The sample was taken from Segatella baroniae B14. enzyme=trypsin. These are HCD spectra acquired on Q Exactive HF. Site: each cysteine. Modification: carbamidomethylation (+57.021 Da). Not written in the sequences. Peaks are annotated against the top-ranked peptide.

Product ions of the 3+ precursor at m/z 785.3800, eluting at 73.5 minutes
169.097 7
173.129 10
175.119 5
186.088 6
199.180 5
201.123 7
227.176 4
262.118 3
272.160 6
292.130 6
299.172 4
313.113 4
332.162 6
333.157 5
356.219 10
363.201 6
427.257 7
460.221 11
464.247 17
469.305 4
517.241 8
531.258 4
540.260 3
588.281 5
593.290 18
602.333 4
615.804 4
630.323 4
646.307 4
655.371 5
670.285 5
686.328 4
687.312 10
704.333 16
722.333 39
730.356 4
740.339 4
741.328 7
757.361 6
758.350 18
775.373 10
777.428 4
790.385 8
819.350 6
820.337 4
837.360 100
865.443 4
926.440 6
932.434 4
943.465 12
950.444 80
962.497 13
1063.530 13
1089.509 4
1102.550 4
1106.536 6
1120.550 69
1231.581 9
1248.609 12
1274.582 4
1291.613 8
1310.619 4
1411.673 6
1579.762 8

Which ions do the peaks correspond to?
169.097 internal-AP, 175.119 y1, 186.088 b2, 199.180 internal-LI-CO, 227.176 internal-LI, 262.118 internal-NF, 292.130 internal-YQ, 299.172 internal-QGL, 313.113 b4-NH3, 332.162 internal-PAY, 333.157 internal-NFA, 363.201 y3, 460.221 internal-PAYQ, 464.247 y4, 517.241 internal-PAYQG, 593.290 y5, 615.804 y11-H2O++, 630.323 internal-PAYQGL, 686.328 b7-H2O, 687.312 b7-NH3, 704.333 b7, 722.333 y6, 757.361 b8-H2O, 758.350 b8-NH3, 775.373 b8, 790.385 y14++, 819.350 y7-H2O, 820.337 y7-NH3, 837.360 y7, 926.440 b10-NH3, 932.434 y8-H2O, 943.465 b10, 950.444 y8, 1063.530 y9, 1089.509 b11-NH3, 1106.536 b11, 1120.550 y10, 1231.581 y11-NH3, 1248.609 y11, 1274.582 b13-NH3, 1291.613 b13, 1411.673 y12, 1579.762 y14

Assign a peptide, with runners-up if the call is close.
ANSGINFAPAYQGLIDEETSTR
Estimated confidence: 0.99

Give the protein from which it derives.
Putative SusD/RagB family protein (PBR_2392, D8DUB6), residues 368 to 389.

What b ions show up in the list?
b2, b7, b8, b10, b11 and b13.

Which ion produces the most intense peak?
m/z 837.360 = y7; the last 7 residues (DEETSTR), charge 1+.